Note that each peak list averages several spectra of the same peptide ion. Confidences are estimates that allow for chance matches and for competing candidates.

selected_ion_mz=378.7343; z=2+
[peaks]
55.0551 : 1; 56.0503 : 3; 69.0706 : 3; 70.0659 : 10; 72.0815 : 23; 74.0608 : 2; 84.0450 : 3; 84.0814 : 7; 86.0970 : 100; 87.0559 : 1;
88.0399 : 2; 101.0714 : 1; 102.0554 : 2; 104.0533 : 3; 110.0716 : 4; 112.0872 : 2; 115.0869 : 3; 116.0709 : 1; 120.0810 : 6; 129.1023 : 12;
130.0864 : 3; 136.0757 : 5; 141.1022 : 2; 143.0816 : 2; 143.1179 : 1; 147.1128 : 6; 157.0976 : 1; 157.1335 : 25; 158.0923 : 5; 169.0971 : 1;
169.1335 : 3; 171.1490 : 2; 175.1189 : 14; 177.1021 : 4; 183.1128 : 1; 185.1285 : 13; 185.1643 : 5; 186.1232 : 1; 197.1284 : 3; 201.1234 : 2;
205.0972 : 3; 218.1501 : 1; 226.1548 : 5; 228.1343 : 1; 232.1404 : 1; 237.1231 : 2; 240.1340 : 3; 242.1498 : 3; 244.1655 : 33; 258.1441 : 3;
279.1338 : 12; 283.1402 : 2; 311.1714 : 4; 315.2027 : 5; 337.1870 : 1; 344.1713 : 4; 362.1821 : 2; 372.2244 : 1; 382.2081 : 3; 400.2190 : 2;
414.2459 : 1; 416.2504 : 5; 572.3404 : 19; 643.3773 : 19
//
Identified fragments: 147.1128 [y1], 244.1655 [y2], 315.2027 [y3], 416.2504 [y4], 572.3404 [y6], 643.3773 [y7], 185.1285 [b2], 242.1498 [b3], 129.1023 [y1-H2O], 130.0864 [y1-NH3], 226.1548 [y2-H2O], 157.1335 [a2], 141.1022 [internal AP-CO], 157.0976 [internal GV], 169.0971 [internal AP], 183.1128 [internal VT-H2O], 201.1234 [internal VT], 228.1343 [internal AGV], 240.1340 [internal GVT-H2O], 258.1441 [internal GVT], 70.0659 [immonium P], 72.0815 [immonium V], 74.0608 [immonium T], 84.0814 [immonium K-NH3], 86.0970 [immonium L/I]
Hits:
1) IAGVTAPK (confidence 0.99)
Elemental formula: C34H61N9O10
Calculated mass: 755.4541 Da
Share of listed intensity explained: 71%
Cleavages seen: 7 of 7
Protein: Succinate--CoA ligase [ADP-forming] subunit alpha (sucD, P0AGE9)
Residues: 234-241

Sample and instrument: Organism(s): Escherichia coli. The spectra were recorded with HCD fragmentation.